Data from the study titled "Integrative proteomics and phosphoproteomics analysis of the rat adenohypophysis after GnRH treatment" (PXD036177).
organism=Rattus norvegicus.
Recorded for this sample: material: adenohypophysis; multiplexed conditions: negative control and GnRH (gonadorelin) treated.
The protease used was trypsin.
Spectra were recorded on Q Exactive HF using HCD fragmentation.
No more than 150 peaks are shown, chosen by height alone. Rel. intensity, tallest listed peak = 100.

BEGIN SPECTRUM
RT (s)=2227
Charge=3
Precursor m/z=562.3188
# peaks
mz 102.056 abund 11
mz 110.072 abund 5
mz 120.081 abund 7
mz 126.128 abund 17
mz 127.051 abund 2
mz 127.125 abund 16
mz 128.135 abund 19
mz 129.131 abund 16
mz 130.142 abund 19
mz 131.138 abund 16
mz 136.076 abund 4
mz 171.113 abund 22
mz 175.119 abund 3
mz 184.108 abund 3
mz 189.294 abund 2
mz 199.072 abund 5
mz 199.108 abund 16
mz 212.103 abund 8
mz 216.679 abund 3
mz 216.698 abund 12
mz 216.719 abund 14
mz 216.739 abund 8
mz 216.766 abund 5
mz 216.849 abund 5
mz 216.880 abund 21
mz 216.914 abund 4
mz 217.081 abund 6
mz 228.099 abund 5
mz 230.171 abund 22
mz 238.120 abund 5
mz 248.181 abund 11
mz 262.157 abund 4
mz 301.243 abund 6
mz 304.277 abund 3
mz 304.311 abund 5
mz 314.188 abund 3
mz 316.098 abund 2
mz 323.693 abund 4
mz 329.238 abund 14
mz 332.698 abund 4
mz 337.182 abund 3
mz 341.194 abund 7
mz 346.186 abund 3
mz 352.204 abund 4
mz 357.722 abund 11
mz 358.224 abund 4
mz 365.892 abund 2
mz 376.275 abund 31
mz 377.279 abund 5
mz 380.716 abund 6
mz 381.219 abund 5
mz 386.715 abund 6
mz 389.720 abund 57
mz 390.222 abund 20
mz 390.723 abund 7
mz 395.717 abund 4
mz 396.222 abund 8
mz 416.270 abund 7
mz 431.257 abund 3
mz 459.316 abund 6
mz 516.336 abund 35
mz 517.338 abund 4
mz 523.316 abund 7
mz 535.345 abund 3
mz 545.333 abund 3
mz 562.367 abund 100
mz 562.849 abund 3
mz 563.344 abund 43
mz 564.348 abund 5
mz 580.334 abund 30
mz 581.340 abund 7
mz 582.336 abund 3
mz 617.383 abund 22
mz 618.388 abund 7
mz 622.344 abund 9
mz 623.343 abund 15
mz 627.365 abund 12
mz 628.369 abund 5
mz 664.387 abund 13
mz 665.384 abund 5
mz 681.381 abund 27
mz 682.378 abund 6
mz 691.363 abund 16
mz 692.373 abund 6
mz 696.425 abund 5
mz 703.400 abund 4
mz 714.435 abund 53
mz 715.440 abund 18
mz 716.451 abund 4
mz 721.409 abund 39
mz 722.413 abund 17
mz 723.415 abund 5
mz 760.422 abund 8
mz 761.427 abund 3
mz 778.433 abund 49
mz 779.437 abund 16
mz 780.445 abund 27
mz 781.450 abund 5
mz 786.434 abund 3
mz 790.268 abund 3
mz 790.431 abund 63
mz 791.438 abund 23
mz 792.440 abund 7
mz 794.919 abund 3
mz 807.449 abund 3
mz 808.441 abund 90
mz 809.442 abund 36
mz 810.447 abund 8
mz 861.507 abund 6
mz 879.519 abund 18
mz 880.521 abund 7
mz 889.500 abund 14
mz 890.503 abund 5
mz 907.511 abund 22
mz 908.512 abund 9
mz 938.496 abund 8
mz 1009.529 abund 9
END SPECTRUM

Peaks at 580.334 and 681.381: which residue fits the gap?
The gap comes to 101.047. The residue that fits is threonine (T), residue mass 101.048.

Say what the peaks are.
y1+ (376.28), y2+ (523.32), y2++ (262.16), y3+ (580.33), y4+ (681.38), y4++ (341.19), y5+ (778.43), y5++ (389.72), b1+ (329.24), b2+ (416.27), b4+ (664.39), b5+ (721.41), b6+ (808.44), b7+ (907.51), y2-CH4SO+ (459.32), y3-CH4SO+ (516.34), y4-CH4SO+ (617.38), y5-CH4SO+ (714.44), y5-H2O+ (760.42), y5-CH4SO++ (357.72), y5-H2O++ (380.72), b3-H2O+ (545.33), b5-H2O+ (703.40), b6-H2O+ (790.43), b7-H2O+ (889.50), a1+ (301.24), a3+ (535.35), a6+ (780.45), a7+ (879.52), int(PT-CO) (171.11), int(PT) (199.11), F immonium (120.08), cleaved tag (230.17), reporter (126.13), reporter (127.13), reporter (128.14), reporter (129.13), reporter (130.14), reporter (131.14), y5-CH4SO++ isotope (358.22), y1+ isotope (377.28), y5-H2O++ isotope (381.22), y5++ isotope (390.22), y5++ 2nd isotope (390.72), y3-CH4SO+ isotope (517.34), y3+ isotope (581.34), y4-CH4SO+ isotope (618.39), b4+ isotope (665.38), y4+ isotope (682.38), y5-CH4SO+ isotope (715.44), b5+ isotope (722.41), b5+ 2nd isotope (723.42), y5-H2O+ isotope (761.43), y5+ isotope (779.44), a6+ isotope (781.45), b6-H2O+ isotope (791.44), b6-H2O+ 2nd isotope (792.44), b6+ isotope (809.44), b6+ 2nd isotope (810.45), a7+ isotope (880.52), b7-H2O+ isotope (890.50), b7+ isotope (908.51)

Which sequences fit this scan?
(+229.16)-VSFTGSVPTGM(+15.99)K(+229.16)
Est. probability: 0.99

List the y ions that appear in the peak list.
y1, y2, y3, y4 and y5.